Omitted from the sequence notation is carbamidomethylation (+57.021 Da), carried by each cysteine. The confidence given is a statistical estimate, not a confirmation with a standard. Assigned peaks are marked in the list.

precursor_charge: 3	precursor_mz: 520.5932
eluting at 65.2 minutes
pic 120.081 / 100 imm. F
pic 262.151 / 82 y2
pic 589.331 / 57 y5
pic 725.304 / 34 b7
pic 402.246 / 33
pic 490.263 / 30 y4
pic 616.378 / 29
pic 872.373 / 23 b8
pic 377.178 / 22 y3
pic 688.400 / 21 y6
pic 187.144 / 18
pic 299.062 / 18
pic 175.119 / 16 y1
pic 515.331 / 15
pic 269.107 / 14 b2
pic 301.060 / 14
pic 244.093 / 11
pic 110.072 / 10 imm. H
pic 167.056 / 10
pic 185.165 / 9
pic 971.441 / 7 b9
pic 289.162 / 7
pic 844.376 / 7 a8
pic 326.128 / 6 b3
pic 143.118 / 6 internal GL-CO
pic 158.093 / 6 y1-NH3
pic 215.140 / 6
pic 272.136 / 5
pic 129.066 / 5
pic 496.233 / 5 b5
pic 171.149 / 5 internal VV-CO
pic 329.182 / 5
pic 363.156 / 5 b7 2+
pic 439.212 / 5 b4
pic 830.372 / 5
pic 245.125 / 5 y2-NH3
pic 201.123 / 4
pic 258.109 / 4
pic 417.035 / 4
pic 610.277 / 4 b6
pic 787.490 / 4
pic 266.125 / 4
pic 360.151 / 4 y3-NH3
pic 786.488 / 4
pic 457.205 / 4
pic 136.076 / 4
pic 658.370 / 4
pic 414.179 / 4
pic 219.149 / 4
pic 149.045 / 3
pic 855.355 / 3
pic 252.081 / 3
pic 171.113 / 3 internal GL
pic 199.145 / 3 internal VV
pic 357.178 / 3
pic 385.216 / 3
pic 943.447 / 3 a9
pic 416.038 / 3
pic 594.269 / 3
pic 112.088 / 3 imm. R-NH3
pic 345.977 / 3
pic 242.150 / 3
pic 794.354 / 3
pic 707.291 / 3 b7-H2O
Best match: MHGLGNDFVVIDSR
Chance of being right: 99%
Mods: none
Molecular formula: C67H106N20O21S
Precursor mass error: +1.0 ppm
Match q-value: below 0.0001
Stretches of unproven order: M1-H2
Further peaks fit a co-eluting peptide: AGDIQESAGITILNR [z=3] - b2 129.07, b3 244.09, y2 289.16, b4 357.18, y3 402.25, y4 515.33, y5 616.38, y7 786.49

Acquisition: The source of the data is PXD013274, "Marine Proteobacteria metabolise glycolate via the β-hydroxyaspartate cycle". Biological source: Paracoccus denitrificans PD1222. The sample: strain: PD1222; material: cells; time: mid-exponential phase; extract: SDS lysate, tryptic peptides (SP3). The peptides come from proteins digested with trypsin. Acquisition was done on Q Exactive.